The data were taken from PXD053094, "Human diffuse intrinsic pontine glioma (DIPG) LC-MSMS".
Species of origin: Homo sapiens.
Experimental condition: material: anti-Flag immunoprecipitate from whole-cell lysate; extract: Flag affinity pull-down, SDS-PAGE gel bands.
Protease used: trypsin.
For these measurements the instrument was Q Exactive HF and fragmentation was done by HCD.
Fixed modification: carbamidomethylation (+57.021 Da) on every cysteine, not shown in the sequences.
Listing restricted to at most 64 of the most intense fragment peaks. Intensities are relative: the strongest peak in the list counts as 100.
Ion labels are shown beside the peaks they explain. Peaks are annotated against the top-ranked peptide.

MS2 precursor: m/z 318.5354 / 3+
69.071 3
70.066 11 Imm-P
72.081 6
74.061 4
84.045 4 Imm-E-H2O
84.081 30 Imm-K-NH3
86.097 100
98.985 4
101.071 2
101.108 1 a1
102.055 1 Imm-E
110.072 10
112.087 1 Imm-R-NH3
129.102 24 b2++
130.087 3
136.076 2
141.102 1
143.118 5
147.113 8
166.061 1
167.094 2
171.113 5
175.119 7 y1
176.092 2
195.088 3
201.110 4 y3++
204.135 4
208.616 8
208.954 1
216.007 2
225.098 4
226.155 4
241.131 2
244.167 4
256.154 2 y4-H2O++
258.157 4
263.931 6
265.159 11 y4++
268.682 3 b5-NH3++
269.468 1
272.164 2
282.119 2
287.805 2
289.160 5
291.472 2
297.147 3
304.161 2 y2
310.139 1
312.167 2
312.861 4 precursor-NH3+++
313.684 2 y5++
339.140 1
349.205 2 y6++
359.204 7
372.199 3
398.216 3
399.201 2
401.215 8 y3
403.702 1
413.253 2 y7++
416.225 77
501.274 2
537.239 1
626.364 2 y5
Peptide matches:
* KKAPKPER | very strong, 99%
Mods: none
Monoisotopic mass: 952.5818 Da
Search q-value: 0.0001
Species: Homo sapiens
Precursor neutral mass: 952.584 Da
Order taken from the database: none